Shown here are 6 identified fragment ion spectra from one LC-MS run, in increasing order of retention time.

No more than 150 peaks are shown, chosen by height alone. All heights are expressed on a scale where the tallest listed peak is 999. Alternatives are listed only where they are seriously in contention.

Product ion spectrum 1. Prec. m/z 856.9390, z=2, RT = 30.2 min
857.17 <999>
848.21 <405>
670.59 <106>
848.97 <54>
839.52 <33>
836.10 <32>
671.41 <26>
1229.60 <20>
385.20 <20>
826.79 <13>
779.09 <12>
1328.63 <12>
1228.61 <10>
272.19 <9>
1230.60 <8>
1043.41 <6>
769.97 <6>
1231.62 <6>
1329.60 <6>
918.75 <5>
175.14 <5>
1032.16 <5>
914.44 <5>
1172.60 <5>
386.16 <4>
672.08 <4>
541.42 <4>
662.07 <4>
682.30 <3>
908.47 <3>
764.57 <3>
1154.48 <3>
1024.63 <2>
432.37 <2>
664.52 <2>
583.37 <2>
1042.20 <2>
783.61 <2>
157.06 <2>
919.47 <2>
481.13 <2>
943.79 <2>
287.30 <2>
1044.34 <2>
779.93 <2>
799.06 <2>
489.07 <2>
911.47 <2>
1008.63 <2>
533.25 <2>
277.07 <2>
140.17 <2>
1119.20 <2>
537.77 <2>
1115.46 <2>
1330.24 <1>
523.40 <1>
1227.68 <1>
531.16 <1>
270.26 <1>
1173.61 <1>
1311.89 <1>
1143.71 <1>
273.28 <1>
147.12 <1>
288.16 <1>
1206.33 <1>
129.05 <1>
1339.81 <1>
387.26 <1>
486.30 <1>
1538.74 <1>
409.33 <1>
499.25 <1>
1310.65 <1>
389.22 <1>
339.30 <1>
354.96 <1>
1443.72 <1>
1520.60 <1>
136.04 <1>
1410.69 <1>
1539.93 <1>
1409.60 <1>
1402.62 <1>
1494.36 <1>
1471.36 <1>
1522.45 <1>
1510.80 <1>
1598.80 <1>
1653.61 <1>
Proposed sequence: RLDREEQAYYTLR [99%]
Monoisotopic mass: 1711.8642 Da | Precursor mass error: -0.4 ppm | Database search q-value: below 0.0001
Assigned peaks: 385.20: b(3) | 386.16: b(3) iso1 | 670.59: b(5) | 671.41: b(5) iso1 | 779.09: y(12)++ | 848.21: precursor-H2O++ | 1328.63: y(10) | 1329.60: y(10) iso1

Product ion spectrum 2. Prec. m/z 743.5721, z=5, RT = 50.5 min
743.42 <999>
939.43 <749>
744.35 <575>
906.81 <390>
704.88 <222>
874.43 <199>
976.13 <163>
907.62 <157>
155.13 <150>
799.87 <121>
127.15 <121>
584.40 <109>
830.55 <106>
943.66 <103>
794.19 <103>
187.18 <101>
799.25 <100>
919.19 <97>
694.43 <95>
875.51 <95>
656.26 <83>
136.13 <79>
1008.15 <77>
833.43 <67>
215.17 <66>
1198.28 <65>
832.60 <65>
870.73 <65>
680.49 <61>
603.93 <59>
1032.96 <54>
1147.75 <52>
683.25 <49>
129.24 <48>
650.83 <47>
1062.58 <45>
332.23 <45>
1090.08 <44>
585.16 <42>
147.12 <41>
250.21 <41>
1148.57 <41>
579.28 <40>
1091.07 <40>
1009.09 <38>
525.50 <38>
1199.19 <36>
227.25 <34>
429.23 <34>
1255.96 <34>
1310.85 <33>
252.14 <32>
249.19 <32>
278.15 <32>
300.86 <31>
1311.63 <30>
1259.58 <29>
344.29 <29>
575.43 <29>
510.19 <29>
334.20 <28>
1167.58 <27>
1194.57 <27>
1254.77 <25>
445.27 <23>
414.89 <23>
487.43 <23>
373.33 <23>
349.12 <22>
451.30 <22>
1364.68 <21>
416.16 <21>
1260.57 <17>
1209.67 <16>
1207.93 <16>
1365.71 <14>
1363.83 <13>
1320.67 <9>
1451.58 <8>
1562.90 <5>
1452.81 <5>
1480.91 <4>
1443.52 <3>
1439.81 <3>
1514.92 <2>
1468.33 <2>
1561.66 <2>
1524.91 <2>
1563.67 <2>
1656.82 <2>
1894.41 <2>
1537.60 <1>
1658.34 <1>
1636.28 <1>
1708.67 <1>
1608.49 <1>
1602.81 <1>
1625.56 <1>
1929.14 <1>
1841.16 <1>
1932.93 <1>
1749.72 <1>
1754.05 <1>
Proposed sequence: VEKDSTGLVNYLTDDLNSYTSPHEKKPHTAPEK [90%]
Monoisotopic mass: 3712.8220 Da | Precursor mass error: +0.6 ppm | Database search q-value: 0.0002
Assigned peaks: 129.24: y(1)-H2O | 136.13: Imm-Y | 147.12: y(1) | 187.18: y(3)++ | 373.33: y(3) | 603.93: b(11)++ | 794.19: y(14)++ | 799.25: y(21)+++ | 830.55: b(8) | 919.19: y(16)++ | 939.43: b(17)++ | 976.13: y(17)++ | 1090.08: y(19)++ | 1254.77: y(22)++

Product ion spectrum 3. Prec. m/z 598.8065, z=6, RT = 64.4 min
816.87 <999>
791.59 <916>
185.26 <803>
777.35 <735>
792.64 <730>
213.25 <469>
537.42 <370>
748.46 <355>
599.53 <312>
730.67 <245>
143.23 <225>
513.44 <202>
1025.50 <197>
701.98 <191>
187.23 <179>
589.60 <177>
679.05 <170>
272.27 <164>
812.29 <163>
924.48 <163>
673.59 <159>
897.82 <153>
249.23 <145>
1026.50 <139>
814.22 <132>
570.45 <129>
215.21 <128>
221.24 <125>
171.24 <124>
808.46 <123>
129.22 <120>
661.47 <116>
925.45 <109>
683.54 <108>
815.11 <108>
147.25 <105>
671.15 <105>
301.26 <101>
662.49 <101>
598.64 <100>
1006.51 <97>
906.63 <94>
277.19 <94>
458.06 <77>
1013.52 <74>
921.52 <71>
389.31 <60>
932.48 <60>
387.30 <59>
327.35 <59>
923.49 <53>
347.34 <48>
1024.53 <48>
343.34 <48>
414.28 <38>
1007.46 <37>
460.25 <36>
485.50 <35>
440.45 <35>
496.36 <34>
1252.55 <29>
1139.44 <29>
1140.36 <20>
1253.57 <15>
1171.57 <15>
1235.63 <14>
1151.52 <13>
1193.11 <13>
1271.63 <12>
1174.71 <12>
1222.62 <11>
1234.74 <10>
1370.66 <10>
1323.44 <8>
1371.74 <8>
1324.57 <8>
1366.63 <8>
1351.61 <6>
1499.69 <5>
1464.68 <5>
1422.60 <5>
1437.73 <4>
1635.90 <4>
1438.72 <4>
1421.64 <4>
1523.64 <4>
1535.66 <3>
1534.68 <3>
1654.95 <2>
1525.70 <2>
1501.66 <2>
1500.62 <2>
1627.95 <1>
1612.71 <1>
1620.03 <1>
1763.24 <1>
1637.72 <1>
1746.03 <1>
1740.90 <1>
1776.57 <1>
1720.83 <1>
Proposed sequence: IVITGDADIDHDQALAQAIKEAKEQHPDMSVTK [90%]
Monoisotopic mass: 3586.7937 Da | Precursor mass error: +0.4 ppm | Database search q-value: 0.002
Assigned peaks: 129.22: y(1)-H2O | 147.25: y(1) | 185.26: a(2) | 213.25: b(2) | 347.34: y(3) | 389.31: y(7)++ | 458.06: y(8)++ | 671.15: y(18)+++ | 777.35: y(7) | 897.82: y(24)+++ or y(16)-H2O++ | 906.63: y(16)++ | 924.48: b(18)++ | 1006.51: y(18)++ | 1013.52: b(10) | 1024.53: y(9)-H2O | 1025.50: y(9)-NH3 | 1026.50: y(9)-NH3 iso1

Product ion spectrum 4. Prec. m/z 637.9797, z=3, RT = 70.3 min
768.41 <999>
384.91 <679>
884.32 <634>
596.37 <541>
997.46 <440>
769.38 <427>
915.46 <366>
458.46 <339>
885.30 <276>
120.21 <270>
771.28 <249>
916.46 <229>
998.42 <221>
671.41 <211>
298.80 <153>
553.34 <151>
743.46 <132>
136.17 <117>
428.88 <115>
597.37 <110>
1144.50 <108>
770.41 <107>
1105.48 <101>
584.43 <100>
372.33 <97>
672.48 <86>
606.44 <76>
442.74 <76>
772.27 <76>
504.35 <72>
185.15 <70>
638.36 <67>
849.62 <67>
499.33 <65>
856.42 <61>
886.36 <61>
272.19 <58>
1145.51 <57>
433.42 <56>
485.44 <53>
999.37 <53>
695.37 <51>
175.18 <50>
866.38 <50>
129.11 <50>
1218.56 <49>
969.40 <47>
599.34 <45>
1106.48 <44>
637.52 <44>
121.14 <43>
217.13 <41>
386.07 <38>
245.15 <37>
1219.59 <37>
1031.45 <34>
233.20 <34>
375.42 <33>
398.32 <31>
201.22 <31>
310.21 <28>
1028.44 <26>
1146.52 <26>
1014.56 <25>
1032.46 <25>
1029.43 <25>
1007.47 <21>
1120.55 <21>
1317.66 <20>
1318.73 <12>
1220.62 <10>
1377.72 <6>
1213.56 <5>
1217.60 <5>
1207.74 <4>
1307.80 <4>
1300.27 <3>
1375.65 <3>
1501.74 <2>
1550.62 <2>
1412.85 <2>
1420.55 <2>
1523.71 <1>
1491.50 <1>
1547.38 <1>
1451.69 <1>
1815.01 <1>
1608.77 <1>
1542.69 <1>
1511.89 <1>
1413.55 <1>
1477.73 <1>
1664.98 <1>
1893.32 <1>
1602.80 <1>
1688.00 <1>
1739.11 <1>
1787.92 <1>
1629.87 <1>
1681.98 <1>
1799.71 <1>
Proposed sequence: ASEHSSGDLIFPSYFVR [98%]
Monoisotopic mass: 1910.9163 Da | Precursor mass error: +0.5 ppm | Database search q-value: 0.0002
Assigned peaks: 120.21: Imm-F | 136.17: Imm-Y | 175.18: y(1) | 384.91: y(6)++ | 442.74: b(9)++ | 458.46: y(7)++ | 499.33: b(10)++ | 584.43: y(4) | 599.34: b(6) | 671.41: y(5) | 672.48: y(5) iso1 | 768.41: y(6) | 769.38: y(6) iso1 | 771.28: b(8) | 772.27: b(8) iso1 | 866.38: b(9)-H2O | 884.32: b(9) | 885.30: b(9) iso1 | 915.46: y(7) | 916.46: y(7) iso1 | 997.46: b(10) | 998.42: b(10) iso1 | 1028.44: y(8) | 1144.50: b(11) | 1145.51: b(11) iso1

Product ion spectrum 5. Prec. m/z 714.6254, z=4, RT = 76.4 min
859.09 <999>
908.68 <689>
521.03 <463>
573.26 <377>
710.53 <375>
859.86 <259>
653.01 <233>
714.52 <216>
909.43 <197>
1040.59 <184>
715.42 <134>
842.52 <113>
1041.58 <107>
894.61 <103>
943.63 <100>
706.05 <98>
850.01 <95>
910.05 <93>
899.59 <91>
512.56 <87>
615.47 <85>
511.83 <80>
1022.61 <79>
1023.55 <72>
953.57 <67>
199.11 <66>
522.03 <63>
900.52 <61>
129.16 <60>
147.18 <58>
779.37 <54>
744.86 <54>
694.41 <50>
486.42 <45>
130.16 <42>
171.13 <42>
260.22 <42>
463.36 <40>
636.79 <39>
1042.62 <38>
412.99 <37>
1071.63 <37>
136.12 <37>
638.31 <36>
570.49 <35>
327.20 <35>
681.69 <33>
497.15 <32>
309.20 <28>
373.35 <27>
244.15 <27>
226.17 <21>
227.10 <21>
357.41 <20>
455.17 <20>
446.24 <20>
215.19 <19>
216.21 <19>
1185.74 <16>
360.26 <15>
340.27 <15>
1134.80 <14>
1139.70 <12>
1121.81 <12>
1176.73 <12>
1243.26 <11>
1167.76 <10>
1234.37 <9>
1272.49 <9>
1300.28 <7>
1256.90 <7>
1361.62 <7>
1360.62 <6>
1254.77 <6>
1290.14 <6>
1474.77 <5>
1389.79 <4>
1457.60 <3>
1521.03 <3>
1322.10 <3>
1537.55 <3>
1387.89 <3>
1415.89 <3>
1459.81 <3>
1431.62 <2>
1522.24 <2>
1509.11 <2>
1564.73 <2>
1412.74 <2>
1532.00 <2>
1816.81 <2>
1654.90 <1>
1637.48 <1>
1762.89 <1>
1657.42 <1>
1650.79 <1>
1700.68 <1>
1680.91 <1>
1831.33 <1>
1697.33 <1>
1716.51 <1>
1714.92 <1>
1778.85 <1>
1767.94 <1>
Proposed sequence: DKLTGRDFSHDDTLDVPTQVELLIK [99%]
Monoisotopic mass: 2854.4713 Da | Precursor mass error: +0.4 ppm | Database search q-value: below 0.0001
Assigned peaks: 129.16: y(1)-H2O | 147.18: y(1) | 226.17: b(2)-H2O | 227.10: b(2)-NH3 | 244.15: b(2) | 260.22: y(2) | 357.41: b(3) | 373.35: y(3) | 486.42: y(4) | 521.03: y(9)++ | 573.26: b(15)+++ | 615.47: y(5) | 636.79: b(11)++ | 694.41: b(12)++ | 710.53: precursor-H2O++++ | 744.86: b(13)++ | 842.52: y(7) | 850.01: y(15)++ or b(15)-H2O++ | 859.09: b(15)++ | 899.59: b(16)-H2O++ | 908.68: b(16)++ | 943.63: y(8) | 1022.61: y(9)-H2O | 1040.59: y(9) | 1041.58: y(9) iso1 | 1071.63: b(19)++

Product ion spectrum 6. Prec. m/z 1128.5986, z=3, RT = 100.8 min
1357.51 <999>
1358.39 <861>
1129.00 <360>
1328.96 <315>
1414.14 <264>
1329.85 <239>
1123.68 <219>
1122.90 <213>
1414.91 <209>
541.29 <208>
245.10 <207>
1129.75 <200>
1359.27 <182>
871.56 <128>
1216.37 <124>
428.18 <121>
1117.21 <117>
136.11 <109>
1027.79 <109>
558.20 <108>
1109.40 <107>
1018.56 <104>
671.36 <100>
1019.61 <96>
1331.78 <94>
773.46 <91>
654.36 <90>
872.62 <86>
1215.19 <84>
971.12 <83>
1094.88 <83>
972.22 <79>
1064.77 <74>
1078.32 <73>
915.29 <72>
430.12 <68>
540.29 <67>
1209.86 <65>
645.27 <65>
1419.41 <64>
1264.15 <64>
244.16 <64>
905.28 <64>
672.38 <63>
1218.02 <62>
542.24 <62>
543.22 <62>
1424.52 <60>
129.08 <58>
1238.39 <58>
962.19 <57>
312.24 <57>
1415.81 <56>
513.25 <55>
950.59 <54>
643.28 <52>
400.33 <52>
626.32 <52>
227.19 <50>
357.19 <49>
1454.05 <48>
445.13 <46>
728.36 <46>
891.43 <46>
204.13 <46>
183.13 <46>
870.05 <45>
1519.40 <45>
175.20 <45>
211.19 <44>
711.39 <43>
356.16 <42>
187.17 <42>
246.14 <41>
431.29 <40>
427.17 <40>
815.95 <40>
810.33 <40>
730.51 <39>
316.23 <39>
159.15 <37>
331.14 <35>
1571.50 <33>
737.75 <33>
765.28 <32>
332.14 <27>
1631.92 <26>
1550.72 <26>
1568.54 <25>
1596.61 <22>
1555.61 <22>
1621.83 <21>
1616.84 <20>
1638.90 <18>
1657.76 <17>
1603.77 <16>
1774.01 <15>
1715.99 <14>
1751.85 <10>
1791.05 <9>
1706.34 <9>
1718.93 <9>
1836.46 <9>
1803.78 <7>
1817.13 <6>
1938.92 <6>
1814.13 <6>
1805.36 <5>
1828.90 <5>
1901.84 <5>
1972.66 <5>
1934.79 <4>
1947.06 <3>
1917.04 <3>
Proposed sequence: QDSNLIGPEGGVLSSTVVSQVQAVFPEGALTKR [99%]
Monoisotopic mass: 3382.7732 Da | Precursor mass error: +0.2 ppm | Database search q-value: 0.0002
Assigned peaks: 175.20: y(1) | 244.16: b(2) | 331.14: b(3) | 427.17: b(4)-H2O | 428.18: b(4)-NH3 | 445.13: b(4) | 540.29: b(5)-H2O | 541.29: b(5)-NH3 | 542.24: b(5)-NH3 iso1 | 558.20: b(5) | 645.27: y(6) | 654.36: b(6)-NH3 | 671.36: b(6) | 711.39: b(7)-NH3 | 728.36: b(7) | 815.95: y(15)++ | 871.56: y(8) | 872.62: y(8) iso1 | 915.29: y(17)++ | 1018.56: y(9) | 1109.40: y(21)++ | 1122.90: precursor-H2O+++ | 1328.96: y(26)++ | 1357.51: y(27)++ | 1414.14: y(28)++ | 1555.61: b(16)

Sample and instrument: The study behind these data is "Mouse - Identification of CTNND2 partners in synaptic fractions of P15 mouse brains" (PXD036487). Taxonomy: Mus musculus. Sample details: strain: Swiss; material: brain synaptic membrane fraction; time: postnatal day 15. Protein digestion was performed with trypsin. Recorded with HCD fragmentation (instrument: Orbitrap Fusion). The fragment scans are low resolution (about ±0.5 m/z).